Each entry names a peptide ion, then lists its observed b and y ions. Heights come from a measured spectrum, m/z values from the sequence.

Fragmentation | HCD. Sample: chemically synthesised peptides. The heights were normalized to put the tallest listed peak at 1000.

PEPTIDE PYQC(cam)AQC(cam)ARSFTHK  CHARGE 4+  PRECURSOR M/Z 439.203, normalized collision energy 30
* 147.113 -> 314 <y1>,
* 207.111 -> 10 <y5+++>,
* 261.123 -> 347 <b2>,
* 284.172 -> 161 <y2>,
* 336.168 -> 12 <y8+++>,
* 385.219 -> 61 <y3>,
* 388.214 -> 37 <y6++>,
* 389.182 -> 768 <b3>,
* 423.733 -> 204 <y7++>,
* 503.748 -> 1000 <y8++>,
* 549.213 -> 543 <b4>,
* 567.777 -> 721 <y9++>,
* 603.296 -> 159 <y10++>,
* 619.320 -> 26 <y5>,
* 620.250 -> 104 <b5>,
* 683.311 -> 26 <y11++>,
* 748.308 -> 16 <b6>,
* 846.458 -> 22 <y7>

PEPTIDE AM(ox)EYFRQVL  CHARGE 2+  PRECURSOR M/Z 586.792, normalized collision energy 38
* 132.102 -> 129 <y1>,
* 219.080 -> 413 <b2>,
* 231.170 -> 44 <y2>,
* 348.122 -> 172 <b3>,
* 359.229 -> 23 <y3>,
* 407.681 -> 19 <b6++>,
* 511.186 -> 15 <b4>,
* 515.330 -> 207 <y4>,
* 662.398 -> 481 <y5>,
* 814.355 -> 96 <b6>,
* 825.462 -> 633 <y6>,
* 942.414 -> 87 <b7>,
* 954.504 -> 1000 <y7>

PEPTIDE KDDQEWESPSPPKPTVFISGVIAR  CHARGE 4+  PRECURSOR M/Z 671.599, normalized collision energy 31
* 175.119 -> 162 <y1>,
* 229.658 -> 26 <y4++>,
* 244.129 -> 84 <b2>,
* 246.156 -> 64 <y2>,
* 359.240 -> 195 <y3>,
* 458.309 -> 99 <y4>,
* 487.215 -> 28 <b4>,
* 515.330 -> 427 <y5>,
* 602.362 -> 1000 <y6>,
* 616.257 -> 149 <b5>,
* 715.446 -> 249 <y7>,
* 741.446 -> 480 <y14++>,
* 784.962 -> 46 <y15++>,
* 802.337 -> 118 <b6>,
* 833.488 -> 85 <y16++>,
* 861.902 -> 35 <b15++>,
* 862.515 -> 95 <y8>,
* 911.436 -> 80 <b16++>,
* 931.379 -> 162 <b7>,
* 984.971 -> 59 <b17++>,
* 1018.411 -> 170 <b8>,
* 1159.683 -> 135 <y11>,
* 1202.496 -> 109 <b10>

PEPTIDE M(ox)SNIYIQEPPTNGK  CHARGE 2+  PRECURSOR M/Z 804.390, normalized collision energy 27
* 147.113 -> 11 <y1>,
* 204.134 -> 55 <y2>,
* 235.075 -> 235 <b2>,
* 318.177 -> 63 <y3>,
* 349.118 -> 187 <b3>,
* 419.225 -> 10 <y4>,
* 462.202 -> 324 <b4>,
* 516.278 -> 75 <y5>,
* 613.330 -> 1000 <y6>,
* 625.265 -> 145 <b5>,
* 738.349 -> 79 <b6>,
* 742.373 -> 165 <y7>,
* 866.408 -> 34 <b7>,
* 870.432 -> 259 <y8>,
* 983.516 -> 338 <y9>,
* 995.450 -> 93 <b8>,
* 1146.579 -> 535 <y10>,
* 1259.663 -> 123 <y11>,
* 1373.706 -> 50 <y12>,
* 1404.646 -> 12 <b12>,
* 1460.738 -> 18 <y13>

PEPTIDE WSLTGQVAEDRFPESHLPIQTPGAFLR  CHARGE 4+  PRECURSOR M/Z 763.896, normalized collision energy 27
* 175.119 -> 100 <y1>,
* 274.119 -> 702 <b2>,
* 288.203 -> 26 <y2>,
* 330.695 -> 295 <y6++>,
* 381.219 -> 55 <y7++>,
* 387.203 -> 99 <b3>,
* 445.248 -> 18 <y8++>,
* 488.250 -> 116 <b4>,
* 501.790 -> 24 <y9++>,
* 545.272 -> 35 <b5>,
* 550.317 -> 961 <y10++>,
* 563.330 -> 44 <y5>,
* 606.859 -> 220 <y11++>,
* 651.987 -> 62 <b17+++>,
* 656.027 -> 25 <y17+++>,
* 660.383 -> 615 <y6>,
* 673.330 -> 48 <b6>,
* 675.388 -> 47 <y12++>,
* 694.369 -> 85 <y18+++>,
* 737.383 -> 66 <y19+++>,
* 761.062 -> 197 <y20+++>,
* 761.430 -> 497 <y7>,
* 764.718 -> 285 <b20+++>,
* 772.399 -> 30 <b7>,
* 794.085 -> 138 <y21+++>,
* 831.952 -> 94 <y15++>,
* 836.771 -> 79 <y22+++>,
* 855.778 -> 494 <y23+++>,
* 889.461 -> 1000 <y24+++>,
* 889.489 -> 1000 <y8>,
* 920.934 -> 125 <b16++>,
* 927.156 -> 556 <y25+++>,
* 956.166 -> 540 <y26+++>,
* 977.476 -> 146 <b17++>,
* 983.536 -> 34 <y17++>,
* 1002.573 -> 58 <y9>,
* 1099.626 -> 997 <y10>,
* 1141.090 -> 52 <y20++>,
* 1212.710 -> 48 <y11>

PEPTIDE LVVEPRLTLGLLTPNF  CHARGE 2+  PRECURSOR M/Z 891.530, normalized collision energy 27
* 166.086 -> 3 <y1>,
* 213.160 -> 57 <b2>,
* 280.129 -> 74 <y2>,
* 312.228 -> 22 <b3>,
* 377.182 -> 1000 <y3>,
* 441.271 -> 20 <b4>,
* 478.230 -> 198 <y4>,
* 539.835 -> 18 <b10++>,
* 591.314 -> 9 <y5>,
* 596.377 -> 46 <b11++>,
* 652.919 -> 24 <b12++>,
* 671.398 -> 9 <y12++>,
* 694.425 -> 21 <b6>,
* 703.443 -> 61 <b13++>,
* 704.398 -> 3 <y6>,
* 751.969 -> 4 <b14++>,
* 761.419 -> 9 <y7>,
* 807.509 -> 7 <b7>,
* 808.990 -> 4 <b15++>,
* 874.503 -> 7 <y8>,
* 908.556 -> 16 <b8>,
* 1021.640 -> 33 <b9>,
* 1078.662 -> 27 <b10>,
* 1191.746 -> 83 <b11>,
* 1304.830 -> 133 <b12>,
* 1341.789 -> 33 <y12>,
* 1405.878 -> 446 <b13>,
* 1470.832 -> 9 <y13>,
* 1569.900 -> 6 <y14>

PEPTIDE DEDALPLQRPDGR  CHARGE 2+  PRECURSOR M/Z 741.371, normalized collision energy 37
* 175.119 -> 93 <y1>,
* 232.140 -> 1000 <y2>,
* 245.077 -> 229 <b2>,
* 347.167 -> 18 <y3>,
* 360.104 -> 642 <b3>,
* 364.694 -> 9 <y6++>,
* 421.236 -> 6 <y7++>,
* 431.141 -> 288 <b4>,
* 444.220 -> 133 <y4>,
* 469.762 -> 259 <y8++>,
* 526.304 -> 59 <y9++>,
* 544.225 -> 35 <b5>,
* 561.823 -> 456 <y10++>,
* 600.321 -> 13 <y5>,
* 619.336 -> 86 <y11++>,
* 683.857 -> 177 <y12++>,
* 728.380 -> 8 <y6>,
* 841.464 -> 9 <y7>,
* 938.517 -> 99 <y8>,
* 1038.521 -> 25 <b9>,
* 1135.574 -> 60 <b10>,
* 1250.601 -> 239 <b11>,
* 1307.623 -> 12 <b12>

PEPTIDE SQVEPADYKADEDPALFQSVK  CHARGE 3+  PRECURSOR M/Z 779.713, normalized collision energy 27
* 147.113 -> 87 <y1>,
* 216.098 -> 1000 <b2>,
* 246.181 -> 27 <y2>,
* 315.166 -> 369 <b3>,
* 333.213 -> 72 <y3>,
* 444.209 -> 172 <b4>,
* 445.261 -> 65 <y8++>,
* 461.272 -> 45 <y4>,
* 502.774 -> 17 <y9++>,
* 608.340 -> 81 <y5>,
* 721.424 -> 51 <y6>,
* 724.375 -> 27 <y13++>,
* 805.907 -> 90 <y14++>,
* 863.420 -> 23 <y15++>,
* 889.514 -> 261 <y8>,
* 898.939 -> 25 <y16++>,
* 947.465 -> 793 <y17++>,
* 1002.963 -> 147 <b18++>,
* 1011.986 -> 221 <y18++>,
* 1061.521 -> 352 <y19++>,
* 1248.611 -> 49 <y11>,
* 1319.648 -> 94 <y12>,
* 1333.591 -> 24 <b12>

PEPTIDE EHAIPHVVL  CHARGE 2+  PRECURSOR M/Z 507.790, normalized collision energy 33
* 132.102 -> 21 <y1>,
* 231.170 -> 122 <y2>,
* 267.109 -> 258 <b2>,
* 274.645 -> 9 <b5++>,
* 330.239 -> 7 <y3>,
* 338.146 -> 200 <b3>,
* 343.174 -> 1000 <b6++>,
* 392.709 -> 259 <b7++>,
* 442.243 -> 53 <b8++>,
* 443.269 -> 35 <y8++>,
* 451.230 -> 190 <b4>,
* 467.298 -> 37 <y4>,
* 548.283 -> 133 <b5>,
* 564.350 -> 186 <y5>,
* 677.434 -> 24 <y6>,
* 685.342 -> 244 <b6>,
* 748.472 -> 28 <y7>,
* 784.410 -> 24 <b7>,
* 883.478 -> 3 <b8>

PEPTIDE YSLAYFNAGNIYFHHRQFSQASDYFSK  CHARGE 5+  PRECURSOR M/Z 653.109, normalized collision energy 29
* 147.113 -> 419 <y1>,
* 234.145 -> 492 <y2>,
* 251.103 -> 327 <b2>,
* 364.187 -> 166 <b3>,
* 381.213 -> 154 <y3>,
* 435.224 -> 754 <b4>,
* 544.277 -> 411 <y4>,
* 579.941 -> 83 <y14+++>,
* 598.287 -> 372 <b5>,
* 659.304 -> 106 <y5>,
* 683.318 -> 400 <y16+++>,
* 721.013 -> 334 <y17+++>,
* 759.027 -> 358 <y18+++>,
* 778.035 -> 1000 <y19+++>,
* 801.714 -> 747 <y20+++>,
* 839.728 -> 530 <y21+++>,
* 859.398 -> 142 <b7>,
* 869.408 -> 279 <y14++>,
* 888.751 -> 125 <y22+++>,
* 942.942 -> 299 <y15++>,
* 1024.474 -> 356 <y16++>

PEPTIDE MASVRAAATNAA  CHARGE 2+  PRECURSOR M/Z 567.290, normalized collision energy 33
* 161.092 -> 681 <y2>,
* 275.135 -> 106 <y3>,
* 290.117 -> 242 <b3>,
* 308.665 -> 92 <b6++>,
* 344.184 -> 343 <b7++>,
* 376.183 -> 63 <y4>,
* 379.703 -> 209 <b8++>,
* 430.226 -> 146 <b9++>,
* 487.248 -> 502 <b10++>,
* 522.766 -> 951 <b11++>,
* 545.286 -> 161 <b5>,
* 616.324 -> 233 <b6>,
* 687.361 -> 755 <b7>,
* 745.395 -> 128 <y8>,
* 758.398 -> 1000 <b8>,
* 859.445 -> 769 <b9>,
* 973.488 -> 730 <b10>

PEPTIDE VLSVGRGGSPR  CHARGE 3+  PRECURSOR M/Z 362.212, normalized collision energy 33
* 175.119 -> 77 <y1>,
* 213.160 -> 52 <b2>,
* 272.172 -> 32 <y2>,
* 300.192 -> 2 <b3>,
* 315.178 -> 9 <y6++>,
* 343.688 -> 50 <y7++>,
* 359.204 -> 7 <y3>,
* 393.222 -> 76 <y8++>,
* 416.225 -> 19 <y4>,
* 436.738 -> 1000 <y9++>,
* 473.247 -> 125 <y5>,
* 493.281 -> 430 <y10++>,
* 629.348 -> 3 <y6>,
* 686.369 -> 14 <y7>

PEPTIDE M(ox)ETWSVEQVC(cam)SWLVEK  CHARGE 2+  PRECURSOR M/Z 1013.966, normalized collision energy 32
* 147.113 -> 122 <y1>,
* 276.155 -> 234 <y2>,
* 277.085 -> 1000 <b2>,
* 375.224 -> 313 <y3>,
* 378.133 -> 729 <b3>,
* 488.308 -> 284 <y4>,
* 564.212 -> 38 <b4>,
* 651.244 -> 77 <b5>,
* 674.387 -> 170 <y5>,
* 761.419 -> 226 <y6>,
* 921.450 -> 559 <y7>,
* 1020.518 -> 256 <y8>,
* 1148.577 -> 292 <y9>,
* 1277.620 -> 651 <y10>,
* 1376.688 -> 326 <y11>,
* 1463.720 -> 598 <y12>,
* 1649.799 -> 205 <y13>,
* 1750.847 -> 49 <y14>

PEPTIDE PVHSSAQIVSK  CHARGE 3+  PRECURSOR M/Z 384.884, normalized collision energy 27
* 147.113 -> 301 <y1>,
* 167.110 -> 24 <y3++>,
* 167.597 -> 69 <b3++>,
* 197.128 -> 42 <b2>,
* 211.113 -> 80 <b4++>,
* 223.652 -> 56 <y4++>,
* 234.145 -> 1000 <y2>,
* 254.629 -> 331 <b5++>,
* 290.148 -> 123 <b6++>,
* 323.200 -> 38 <y6++>,
* 333.213 -> 807 <y3>,
* 334.187 -> 221 <b3>,
* 354.177 -> 375 <b7++>,
* 410.719 -> 53 <b8++>,
* 421.219 -> 88 <b4>,
* 446.297 -> 667 <y4>,
* 478.762 -> 63 <y9++>,
* 508.251 -> 140 <b5>,
* 528.296 -> 78 <y10++>,
* 574.356 -> 247 <y5>,
* 579.289 -> 350 <b6>,
* 645.393 -> 138 <y6>,
* 707.347 -> 445 <b7>,
* 732.425 -> 65 <y7>,
* 819.457 -> 47 <y8>,
* 820.431 -> 100 <b8>